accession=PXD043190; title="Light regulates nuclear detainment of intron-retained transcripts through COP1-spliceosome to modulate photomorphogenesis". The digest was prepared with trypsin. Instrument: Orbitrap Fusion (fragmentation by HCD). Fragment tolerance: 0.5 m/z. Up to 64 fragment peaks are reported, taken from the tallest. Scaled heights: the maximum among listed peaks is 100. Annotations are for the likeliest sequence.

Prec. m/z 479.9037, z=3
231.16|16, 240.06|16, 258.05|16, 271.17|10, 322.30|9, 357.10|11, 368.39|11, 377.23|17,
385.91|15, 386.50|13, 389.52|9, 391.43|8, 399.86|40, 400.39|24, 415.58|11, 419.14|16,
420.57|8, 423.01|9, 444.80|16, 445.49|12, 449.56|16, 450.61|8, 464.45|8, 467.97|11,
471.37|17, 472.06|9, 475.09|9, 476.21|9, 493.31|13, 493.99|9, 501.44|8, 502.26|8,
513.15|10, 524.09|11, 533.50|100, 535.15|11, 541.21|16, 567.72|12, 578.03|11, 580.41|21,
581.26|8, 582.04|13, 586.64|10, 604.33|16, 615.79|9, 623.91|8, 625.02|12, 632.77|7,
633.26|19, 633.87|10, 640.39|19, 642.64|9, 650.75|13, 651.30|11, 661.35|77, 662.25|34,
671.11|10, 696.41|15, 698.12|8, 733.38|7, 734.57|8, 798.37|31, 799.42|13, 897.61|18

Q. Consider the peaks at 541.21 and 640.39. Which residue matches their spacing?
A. gap=99.18; residue=valine (V); residue mass=99.07

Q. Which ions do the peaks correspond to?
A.
b4 533.50
b5 661.35
b6²⁺ 399.86
b5 iso1 662.25
b6 798.37
y5 640.39
b7 897.61
b7²⁺ 449.56
y4 541.21
b6 iso1 799.42
b9²⁺ 578.03
b2 271.17
y6²⁺ 389.52
b10-H2O²⁺ 632.77

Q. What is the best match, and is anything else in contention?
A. NRFDQHVQEKH (prob. 99%)